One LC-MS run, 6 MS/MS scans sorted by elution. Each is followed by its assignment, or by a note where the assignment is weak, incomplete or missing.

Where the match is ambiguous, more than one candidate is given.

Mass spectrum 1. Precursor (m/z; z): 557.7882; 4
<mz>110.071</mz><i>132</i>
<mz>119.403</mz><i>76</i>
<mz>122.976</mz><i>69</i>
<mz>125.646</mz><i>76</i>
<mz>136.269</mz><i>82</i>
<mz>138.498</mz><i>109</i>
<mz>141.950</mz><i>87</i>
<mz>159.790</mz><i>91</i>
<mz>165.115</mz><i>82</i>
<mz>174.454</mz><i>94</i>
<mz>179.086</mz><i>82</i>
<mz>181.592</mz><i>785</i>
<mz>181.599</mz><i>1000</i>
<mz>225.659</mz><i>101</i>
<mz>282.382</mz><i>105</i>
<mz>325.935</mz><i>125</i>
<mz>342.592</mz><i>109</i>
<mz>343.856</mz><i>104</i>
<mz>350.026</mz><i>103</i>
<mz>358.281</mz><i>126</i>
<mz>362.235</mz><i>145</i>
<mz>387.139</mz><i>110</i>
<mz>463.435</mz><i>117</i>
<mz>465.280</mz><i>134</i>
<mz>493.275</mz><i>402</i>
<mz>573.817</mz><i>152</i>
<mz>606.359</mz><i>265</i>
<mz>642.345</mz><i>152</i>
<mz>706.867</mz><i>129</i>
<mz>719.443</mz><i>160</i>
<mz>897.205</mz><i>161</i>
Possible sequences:
  [TMTpro]-GMIIEHEGDRPAS[Phospho]K[TMTpro]: 90%
Precursor error: -3.6 ppm | Bond coverage: 4 of 13
Interpreted peaks:
<mz>110.071</mz><i>132</i> [immonium H]
<mz>119.403</mz><i>76</i> [?]
<mz>122.976</mz><i>69</i> [?]
<mz>125.646</mz><i>76</i> [?]
<mz>136.269</mz><i>82</i> [?]
<mz>138.498</mz><i>109</i> [?]
<mz>141.950</mz><i>87</i> [?]
<mz>159.790</mz><i>91</i> [?]
<mz>165.115</mz><i>82</i> [?]
<mz>174.454</mz><i>94</i> [?]
<mz>179.086</mz><i>82</i> [?]
<mz>181.592</mz><i>785</i> [?]
<mz>181.599</mz><i>1000</i> [?]
<mz>225.659</mz><i>101</i> [?]
<mz>282.382</mz><i>105</i> [?]
<mz>325.935</mz><i>125</i> [?]
<mz>342.592</mz><i>109</i> [?]
<mz>343.856</mz><i>104</i> [?]
<mz>350.026</mz><i>103</i> [?]
<mz>358.281</mz><i>126</i> [?]
<mz>362.235</mz><i>145</i> [b1]
<mz>387.139</mz><i>110</i> [?]
<mz>463.435</mz><i>117</i> [?]
<mz>465.280</mz><i>134</i> [a2]
<mz>493.275</mz><i>402</i> [b2]
<mz>573.817</mz><i>152</i> [?]
<mz>606.359</mz><i>265</i> [b3]
<mz>642.345</mz><i>152</i> [?]
<mz>706.867</mz><i>129</i> [?]
<mz>719.443</mz><i>160</i> [b4]
<mz>897.205</mz><i>161</i> [?]

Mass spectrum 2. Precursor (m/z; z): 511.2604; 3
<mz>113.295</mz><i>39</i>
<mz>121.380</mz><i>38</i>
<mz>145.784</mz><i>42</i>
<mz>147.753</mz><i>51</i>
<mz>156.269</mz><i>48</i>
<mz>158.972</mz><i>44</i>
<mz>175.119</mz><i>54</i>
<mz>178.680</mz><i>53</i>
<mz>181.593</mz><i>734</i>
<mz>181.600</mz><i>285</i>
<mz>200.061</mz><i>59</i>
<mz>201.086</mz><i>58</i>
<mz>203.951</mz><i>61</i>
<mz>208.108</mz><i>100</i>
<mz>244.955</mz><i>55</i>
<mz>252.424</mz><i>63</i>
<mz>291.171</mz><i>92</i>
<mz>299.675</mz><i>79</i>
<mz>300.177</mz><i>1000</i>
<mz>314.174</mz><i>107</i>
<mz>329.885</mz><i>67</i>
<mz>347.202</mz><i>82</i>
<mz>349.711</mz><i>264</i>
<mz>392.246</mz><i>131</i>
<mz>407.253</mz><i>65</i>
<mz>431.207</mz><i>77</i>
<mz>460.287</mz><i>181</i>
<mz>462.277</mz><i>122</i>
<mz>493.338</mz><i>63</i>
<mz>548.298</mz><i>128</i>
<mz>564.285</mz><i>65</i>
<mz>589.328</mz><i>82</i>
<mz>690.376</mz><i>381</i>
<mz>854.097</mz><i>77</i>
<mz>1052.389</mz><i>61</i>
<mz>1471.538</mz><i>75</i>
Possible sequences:
  [TMTpro]-SSS[Phospho]PVTELTAR: 75%
  [TMTpro]-SS[Phospho]SPVTELTAR: 25%
Interpreted peaks for the leading candidate:
<mz>113.295</mz><i>39</i> [?]
<mz>121.380</mz><i>38</i> [?]
<mz>145.784</mz><i>42</i> [?]
<mz>147.753</mz><i>51</i> [?]
<mz>156.269</mz><i>48</i> [?]
<mz>158.972</mz><i>44</i> [?]
<mz>175.119</mz><i>54</i> [y1]
<mz>178.680</mz><i>53</i> [?]
<mz>181.593</mz><i>734</i> [?]
<mz>181.600</mz><i>285</i> [?]
<mz>200.061</mz><i>59</i> [?]
<mz>201.086</mz><i>58</i> [?]
<mz>203.951</mz><i>61</i> [?]
<mz>208.108</mz><i>100</i> [?]
<mz>244.955</mz><i>55</i> [?]
<mz>252.424</mz><i>63</i> [?]
<mz>291.171</mz><i>92</i> [?]
<mz>299.675</mz><i>79</i> [?]
<mz>300.177</mz><i>1000</i> [?]
<mz>314.174</mz><i>107</i> [?]
<mz>329.885</mz><i>67</i> [?]
<mz>347.202</mz><i>82</i> [y3]
<mz>349.711</mz><i>264</i> [?]
<mz>392.246</mz><i>131</i> [b1]
<mz>407.253</mz><i>65</i> [?]
<mz>431.207</mz><i>77</i> [?]
<mz>460.287</mz><i>181</i> [y4]
<mz>462.277</mz><i>122</i> [?]
<mz>493.338</mz><i>63</i> [?]
<mz>548.298</mz><i>128</i> [b3-H3PO4]
<mz>564.285</mz><i>65</i> [?]
<mz>589.328</mz><i>82</i> [y5]
<mz>690.376</mz><i>381</i> [y6]
<mz>854.097</mz><i>77</i> [?]
<mz>1052.389</mz><i>61</i> [?]
<mz>1471.538</mz><i>75</i> [?]

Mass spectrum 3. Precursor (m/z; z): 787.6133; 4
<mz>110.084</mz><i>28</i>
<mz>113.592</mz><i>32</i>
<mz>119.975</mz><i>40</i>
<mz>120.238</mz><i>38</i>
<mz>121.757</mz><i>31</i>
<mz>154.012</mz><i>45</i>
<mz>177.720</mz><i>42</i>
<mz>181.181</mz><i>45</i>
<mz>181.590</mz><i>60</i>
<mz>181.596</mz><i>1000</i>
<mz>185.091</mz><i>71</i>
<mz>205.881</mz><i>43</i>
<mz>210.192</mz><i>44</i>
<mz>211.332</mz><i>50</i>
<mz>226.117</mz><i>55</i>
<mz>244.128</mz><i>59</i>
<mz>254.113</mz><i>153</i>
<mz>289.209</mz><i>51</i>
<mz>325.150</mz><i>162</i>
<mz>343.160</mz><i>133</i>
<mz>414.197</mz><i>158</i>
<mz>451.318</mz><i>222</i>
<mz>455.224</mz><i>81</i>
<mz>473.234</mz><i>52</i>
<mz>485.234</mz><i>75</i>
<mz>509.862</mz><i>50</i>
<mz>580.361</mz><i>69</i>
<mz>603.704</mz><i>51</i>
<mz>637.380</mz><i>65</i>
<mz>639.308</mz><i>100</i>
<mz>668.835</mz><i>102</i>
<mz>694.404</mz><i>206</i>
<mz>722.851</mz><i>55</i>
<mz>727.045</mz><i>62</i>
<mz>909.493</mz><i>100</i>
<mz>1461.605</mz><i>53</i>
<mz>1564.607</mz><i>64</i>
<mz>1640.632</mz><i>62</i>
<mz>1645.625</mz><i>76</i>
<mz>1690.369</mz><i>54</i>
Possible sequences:
  [Acetyl]-AASAAATAAASAATAASAASGS[Phospho]PGSGEGSAGGEK[TMTpro]: 30%
  [Acetyl]-AASAAATAAAS[Phospho]AATAASAASGSPGSGEGSAGGEK[TMTpro]: 20%
  [Acetyl]-AASAAAT[Phospho]AAASAATAASAASGSPGSGEGSAGGEK[TMTpro]: 15%
  [Acetyl]-AASAAATAAASAATAAS[Phospho]AASGSPGSGEGSAGGEK[TMTpro]: 10%
  other: 25%
Interpreted peaks for the leading candidate:
<mz>110.084</mz><i>28</i> [?]
<mz>113.592</mz><i>32</i> [?]
<mz>119.975</mz><i>40</i> [?]
<mz>120.238</mz><i>38</i> [?]
<mz>121.757</mz><i>31</i> [?]
<mz>154.012</mz><i>45</i> [?]
<mz>177.720</mz><i>42</i> [?]
<mz>181.181</mz><i>45</i> [?]
<mz>181.590</mz><i>60</i> [?]
<mz>181.596</mz><i>1000</i> [?]
<mz>185.091</mz><i>71</i> [b2]
<mz>205.881</mz><i>43</i> [?]
<mz>210.192</mz><i>44</i> [?]
<mz>211.332</mz><i>50</i> [?]
<mz>226.117</mz><i>55</i> [?]
<mz>244.128</mz><i>59</i> [a3]
<mz>254.113</mz><i>153</i> [b3-H2O]
<mz>289.209</mz><i>51</i> [?]
<mz>325.150</mz><i>162</i> [b4-H2O]
<mz>343.160</mz><i>133</i> [b4]
<mz>414.197</mz><i>158</i> [b5]
<mz>451.318</mz><i>222</i> [y1]
<mz>455.224</mz><i>81</i> [?]
<mz>473.234</mz><i>52</i> [?]
<mz>485.234</mz><i>75</i> [b6]
<mz>509.862</mz><i>50</i> [?]
<mz>580.361</mz><i>69</i> [y2]
<mz>603.704</mz><i>51</i> [?]
<mz>637.380</mz><i>65</i> [y3]
<mz>639.308</mz><i>100</i> [b8-H2O]
<mz>668.835</mz><i>102</i> [y12++]
<mz>694.404</mz><i>206</i> [y4]
<mz>722.851</mz><i>55</i> [?]
<mz>727.045</mz><i>62</i> [?]
<mz>909.493</mz><i>100</i> [y7]
<mz>1461.605</mz><i>53</i> [?]
<mz>1564.607</mz><i>64</i> [?]
<mz>1640.632</mz><i>62</i> [?]
<mz>1645.625</mz><i>76</i> [?]
<mz>1690.369</mz><i>54</i> [?]

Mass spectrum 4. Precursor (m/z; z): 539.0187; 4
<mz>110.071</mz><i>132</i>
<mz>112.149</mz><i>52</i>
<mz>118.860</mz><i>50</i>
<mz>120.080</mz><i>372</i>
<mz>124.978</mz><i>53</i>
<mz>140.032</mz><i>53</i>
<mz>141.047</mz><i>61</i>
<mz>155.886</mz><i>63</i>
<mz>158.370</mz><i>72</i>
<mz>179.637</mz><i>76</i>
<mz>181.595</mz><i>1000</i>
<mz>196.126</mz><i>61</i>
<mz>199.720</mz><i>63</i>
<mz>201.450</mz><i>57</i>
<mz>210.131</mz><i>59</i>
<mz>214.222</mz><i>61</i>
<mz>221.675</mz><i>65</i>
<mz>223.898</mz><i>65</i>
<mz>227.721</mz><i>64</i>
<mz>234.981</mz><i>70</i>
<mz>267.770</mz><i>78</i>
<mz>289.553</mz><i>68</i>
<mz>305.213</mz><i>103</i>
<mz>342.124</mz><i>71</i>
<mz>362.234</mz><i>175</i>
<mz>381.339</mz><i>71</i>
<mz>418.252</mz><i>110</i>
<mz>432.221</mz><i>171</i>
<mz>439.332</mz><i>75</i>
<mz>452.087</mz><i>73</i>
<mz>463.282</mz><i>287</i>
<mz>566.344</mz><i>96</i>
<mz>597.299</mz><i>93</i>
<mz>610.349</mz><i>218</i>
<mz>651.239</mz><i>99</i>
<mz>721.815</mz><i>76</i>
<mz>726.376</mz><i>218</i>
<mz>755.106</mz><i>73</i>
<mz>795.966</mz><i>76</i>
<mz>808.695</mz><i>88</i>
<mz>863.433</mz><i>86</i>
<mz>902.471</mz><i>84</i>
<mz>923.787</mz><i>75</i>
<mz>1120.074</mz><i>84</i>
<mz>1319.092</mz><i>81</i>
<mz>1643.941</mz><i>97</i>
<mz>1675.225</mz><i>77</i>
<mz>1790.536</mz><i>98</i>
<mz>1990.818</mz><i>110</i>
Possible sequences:
  [TMTpro]-GTFAS[Phospho]LSELHC[Carbamidomethyl]DK[TMTpro]: 60%
  [TMTpro]-GTFASLS[Phospho]ELHC[Carbamidomethyl]DK[TMTpro]: 40%
Interpreted peaks for the leading candidate:
<mz>110.071</mz><i>132</i> [immonium H]
<mz>112.149</mz><i>52</i> [?]
<mz>118.860</mz><i>50</i> [?]
<mz>120.080</mz><i>372</i> [immonium F]
<mz>124.978</mz><i>53</i> [?]
<mz>140.032</mz><i>53</i> [?]
<mz>141.047</mz><i>61</i> [?]
<mz>155.886</mz><i>63</i> [?]
<mz>158.370</mz><i>72</i> [?]
<mz>179.637</mz><i>76</i> [?]
<mz>181.595</mz><i>1000</i> [?]
<mz>196.126</mz><i>61</i> [?]
<mz>199.720</mz><i>63</i> [?]
<mz>201.450</mz><i>57</i> [?]
<mz>210.131</mz><i>59</i> [?]
<mz>214.222</mz><i>61</i> [?]
<mz>221.675</mz><i>65</i> [?]
<mz>223.898</mz><i>65</i> [?]
<mz>227.721</mz><i>64</i> [?]
<mz>234.981</mz><i>70</i> [?]
<mz>267.770</mz><i>78</i> [?]
<mz>289.553</mz><i>68</i> [?]
<mz>305.213</mz><i>103</i> [whole tag]
<mz>342.124</mz><i>71</i> [?]
<mz>362.234</mz><i>175</i> [b1]
<mz>381.339</mz><i>71</i> [?]
<mz>418.252</mz><i>110</i> [?]
<mz>432.221</mz><i>171</i> [y4++]
<mz>439.332</mz><i>75</i> [?]
<mz>452.087</mz><i>73</i> [?]
<mz>463.282</mz><i>287</i> [b2]
<mz>566.344</mz><i>96</i> [y2]
<mz>597.299</mz><i>93</i> [?]
<mz>610.349</mz><i>218</i> [b3]
<mz>651.239</mz><i>99</i> [?]
<mz>721.815</mz><i>76</i> [?]
<mz>726.376</mz><i>218</i> [y3]
<mz>755.106</mz><i>73</i> [?]
<mz>795.966</mz><i>76</i> [?]
<mz>808.695</mz><i>88</i> [?]
<mz>863.433</mz><i>86</i> [y4]
<mz>902.471</mz><i>84</i> [?]
<mz>923.787</mz><i>75</i> [?]
<mz>1120.074</mz><i>84</i> [?]
<mz>1319.092</mz><i>81</i> [?]
<mz>1643.941</mz><i>97</i> [?]
<mz>1675.225</mz><i>77</i> [?]
<mz>1790.536</mz><i>98</i> [?]
<mz>1990.818</mz><i>110</i> [?]

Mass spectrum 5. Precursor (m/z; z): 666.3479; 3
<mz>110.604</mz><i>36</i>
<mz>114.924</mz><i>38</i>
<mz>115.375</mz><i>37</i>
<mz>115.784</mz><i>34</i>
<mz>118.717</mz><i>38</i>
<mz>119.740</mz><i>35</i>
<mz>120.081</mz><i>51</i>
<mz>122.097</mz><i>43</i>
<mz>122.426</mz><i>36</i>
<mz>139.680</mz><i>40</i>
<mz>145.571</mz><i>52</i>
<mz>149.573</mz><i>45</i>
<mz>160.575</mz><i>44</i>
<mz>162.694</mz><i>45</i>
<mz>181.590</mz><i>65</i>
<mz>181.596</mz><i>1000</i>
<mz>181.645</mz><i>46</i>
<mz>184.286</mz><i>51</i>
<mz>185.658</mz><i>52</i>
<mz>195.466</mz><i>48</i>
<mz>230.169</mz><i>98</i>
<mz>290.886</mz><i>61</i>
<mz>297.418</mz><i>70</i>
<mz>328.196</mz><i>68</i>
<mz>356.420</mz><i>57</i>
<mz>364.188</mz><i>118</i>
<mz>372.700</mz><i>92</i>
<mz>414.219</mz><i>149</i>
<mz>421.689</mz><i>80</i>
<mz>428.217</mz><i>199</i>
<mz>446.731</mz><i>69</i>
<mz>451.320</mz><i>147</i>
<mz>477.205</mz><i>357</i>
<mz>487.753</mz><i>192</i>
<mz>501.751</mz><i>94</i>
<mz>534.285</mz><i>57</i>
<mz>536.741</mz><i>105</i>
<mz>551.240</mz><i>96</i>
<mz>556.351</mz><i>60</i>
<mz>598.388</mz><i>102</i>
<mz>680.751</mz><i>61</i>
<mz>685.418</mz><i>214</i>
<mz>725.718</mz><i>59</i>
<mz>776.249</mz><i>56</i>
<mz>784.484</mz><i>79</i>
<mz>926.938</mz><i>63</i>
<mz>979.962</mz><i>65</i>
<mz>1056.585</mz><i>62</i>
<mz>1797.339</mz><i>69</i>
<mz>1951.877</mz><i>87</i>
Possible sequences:
  [TMTpro]-THS[Phospho]DQFLVSFK[TMTpro]: 50%
  [TMTpro]-T[Phospho]HSDQFLVSFK[TMTpro]: 45%
Interpreted peaks for the leading candidate:
<mz>110.604</mz><i>36</i> [?]
<mz>114.924</mz><i>38</i> [?]
<mz>115.375</mz><i>37</i> [?]
<mz>115.784</mz><i>34</i> [?]
<mz>118.717</mz><i>38</i> [?]
<mz>119.740</mz><i>35</i> [?]
<mz>120.081</mz><i>51</i> [immonium F]
<mz>122.097</mz><i>43</i> [?]
<mz>122.426</mz><i>36</i> [?]
<mz>139.680</mz><i>40</i> [?]
<mz>145.571</mz><i>52</i> [?]
<mz>149.573</mz><i>45</i> [?]
<mz>160.575</mz><i>44</i> [?]
<mz>162.694</mz><i>45</i> [?]
<mz>181.590</mz><i>65</i> [?]
<mz>181.596</mz><i>1000</i> [?]
<mz>181.645</mz><i>46</i> [?]
<mz>184.286</mz><i>51</i> [?]
<mz>185.658</mz><i>52</i> [?]
<mz>195.466</mz><i>48</i> [?]
<mz>230.169</mz><i>98</i> [?]
<mz>290.886</mz><i>61</i> [?]
<mz>297.418</mz><i>70</i> [?]
<mz>328.196</mz><i>68</i> [?]
<mz>356.420</mz><i>57</i> [?]
<mz>364.188</mz><i>118</i> [b4-H3PO4++]
<mz>372.700</mz><i>92</i> [?]
<mz>414.219</mz><i>149</i> [?]
<mz>421.689</mz><i>80</i> [?]
<mz>428.217</mz><i>199</i> [b5-H3PO4++]
<mz>446.731</mz><i>69</i> [?]
<mz>451.320</mz><i>147</i> [y1]
<mz>477.205</mz><i>357</i> [b5++]
<mz>487.753</mz><i>192</i> [?]
<mz>501.751</mz><i>94</i> [b6-H3PO4++]
<mz>534.285</mz><i>57</i> [?]
<mz>536.741</mz><i>105</i> [?]
<mz>551.240</mz><i>96</i> [?]
<mz>556.351</mz><i>60</i> [?]
<mz>598.388</mz><i>102</i> [y2]
<mz>680.751</mz><i>61</i> [?]
<mz>685.418</mz><i>214</i> [y3]
<mz>725.718</mz><i>59</i> [?]
<mz>776.249</mz><i>56</i> [?]
<mz>784.484</mz><i>79</i> [y4]
<mz>926.938</mz><i>63</i> [?]
<mz>979.962</mz><i>65</i> [?]
<mz>1056.585</mz><i>62</i> [?]
<mz>1797.339</mz><i>69</i> [?]
<mz>1951.877</mz><i>87</i> [?]

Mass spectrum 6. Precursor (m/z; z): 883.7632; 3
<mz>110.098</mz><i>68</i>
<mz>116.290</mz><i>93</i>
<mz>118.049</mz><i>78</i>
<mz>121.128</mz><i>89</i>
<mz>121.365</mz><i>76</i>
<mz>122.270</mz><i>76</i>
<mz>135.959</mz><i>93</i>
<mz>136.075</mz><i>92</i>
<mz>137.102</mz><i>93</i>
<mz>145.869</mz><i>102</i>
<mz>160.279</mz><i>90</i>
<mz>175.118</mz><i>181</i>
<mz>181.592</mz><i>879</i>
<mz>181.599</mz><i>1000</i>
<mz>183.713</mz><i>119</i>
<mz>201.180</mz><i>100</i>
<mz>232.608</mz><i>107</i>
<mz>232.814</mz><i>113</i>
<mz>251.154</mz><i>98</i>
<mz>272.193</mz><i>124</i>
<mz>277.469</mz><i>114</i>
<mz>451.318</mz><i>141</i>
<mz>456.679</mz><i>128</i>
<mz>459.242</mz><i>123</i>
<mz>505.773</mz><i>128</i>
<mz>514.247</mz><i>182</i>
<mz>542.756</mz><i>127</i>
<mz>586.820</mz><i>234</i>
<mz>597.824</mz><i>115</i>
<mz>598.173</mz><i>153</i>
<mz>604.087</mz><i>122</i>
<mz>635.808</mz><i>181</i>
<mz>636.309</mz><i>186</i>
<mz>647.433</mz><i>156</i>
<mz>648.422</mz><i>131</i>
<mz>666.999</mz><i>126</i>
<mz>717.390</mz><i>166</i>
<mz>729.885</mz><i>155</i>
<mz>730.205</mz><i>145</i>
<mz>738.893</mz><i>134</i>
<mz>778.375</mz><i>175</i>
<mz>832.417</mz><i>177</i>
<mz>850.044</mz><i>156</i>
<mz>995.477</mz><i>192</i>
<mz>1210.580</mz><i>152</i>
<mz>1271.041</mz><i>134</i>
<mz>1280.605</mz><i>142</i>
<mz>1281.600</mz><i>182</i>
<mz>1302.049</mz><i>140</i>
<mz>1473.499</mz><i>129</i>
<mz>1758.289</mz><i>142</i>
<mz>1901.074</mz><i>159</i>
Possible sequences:
  [TMTpro]-RGT[Phospho]GGVDTAAVADVYDISNIDR: 75%
  [TMTpro]-RGTGGVDT[Phospho]AAVADVYDISNIDR: 15%
Interpreted peaks for the leading candidate:
<mz>110.098</mz><i>68</i> [?]
<mz>116.290</mz><i>93</i> [?]
<mz>118.049</mz><i>78</i> [?]
<mz>121.128</mz><i>89</i> [?]
<mz>121.365</mz><i>76</i> [?]
<mz>122.270</mz><i>76</i> [?]
<mz>135.959</mz><i>93</i> [?]
<mz>136.075</mz><i>92</i> [immonium Y]
<mz>137.102</mz><i>93</i> [?]
<mz>145.869</mz><i>102</i> [?]
<mz>160.279</mz><i>90</i> [?]
<mz>175.118</mz><i>181</i> [y1]
<mz>181.592</mz><i>879</i> [?]
<mz>181.599</mz><i>1000</i> [?]
<mz>183.713</mz><i>119</i> [?]
<mz>201.180</mz><i>100</i> [?]
<mz>232.608</mz><i>107</i> [?]
<mz>232.814</mz><i>113</i> [?]
<mz>251.154</mz><i>98</i> [?]
<mz>272.193</mz><i>124</i> [?]
<mz>277.469</mz><i>114</i> [?]
<mz>451.318</mz><i>141</i> [?]
<mz>456.679</mz><i>128</i> [?]
<mz>459.242</mz><i>123</i> [?]
<mz>505.773</mz><i>128</i> [?]
<mz>514.247</mz><i>182</i> [b7++]
<mz>542.756</mz><i>127</i> [?]
<mz>586.820</mz><i>234</i> [b10-H3PO4++]
<mz>597.824</mz><i>115</i> [?]
<mz>598.173</mz><i>153</i> [?]
<mz>604.087</mz><i>122</i> [?]
<mz>635.808</mz><i>181</i> [b10++]
<mz>636.309</mz><i>186</i> [b10++ isotope]
<mz>647.433</mz><i>156</i> [?]
<mz>648.422</mz><i>131</i> [?]
<mz>666.999</mz><i>126</i> [?]
<mz>717.390</mz><i>166</i> [y6]
<mz>729.885</mz><i>155</i> [?]
<mz>730.205</mz><i>145</i> [?]
<mz>738.893</mz><i>134</i> [?]
<mz>778.375</mz><i>175</i> [b13++]
<mz>832.417</mz><i>177</i> [y7]
<mz>850.044</mz><i>156</i> [?]
<mz>995.477</mz><i>192</i> [y8]
<mz>1210.580</mz><i>152</i> [?]
<mz>1271.041</mz><i>134</i> [?]
<mz>1280.605</mz><i>142</i> [y11]
<mz>1281.600</mz><i>182</i> [y11 isotope]
<mz>1302.049</mz><i>140</i> [?]
<mz>1473.499</mz><i>129</i> [?]
<mz>1758.289</mz><i>142</i> [?]
<mz>1901.074</mz><i>159</i> [?]

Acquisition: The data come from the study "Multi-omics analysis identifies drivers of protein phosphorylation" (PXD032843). The sample was obtained from Mus musculus. The study asks which genetic factors drive protein phosphorylation across genetically diverse mice. Heart, kidney and liver from one male and one female mouse of each of 58 Collaborative Cross strains were profiled for proteins, phosphopeptides and transcripts. Phosphorylation QTL were mapped and mediation analysis identified kinases and other regulators. Each run is a TMT multiplex of many mice. Recorded for this sample: strain: Collaborative Cross strains (mixed in multiplex); material: heart; treatment: fasted 6 hours; extract: Fe-NTA phosphopeptide enrichment; multiplexed samples: male and female mice of 58 Collaborative Cross strains plus pooled reference. Peptides were generated by digestion with trypsin. Which fragmentation method? HCD.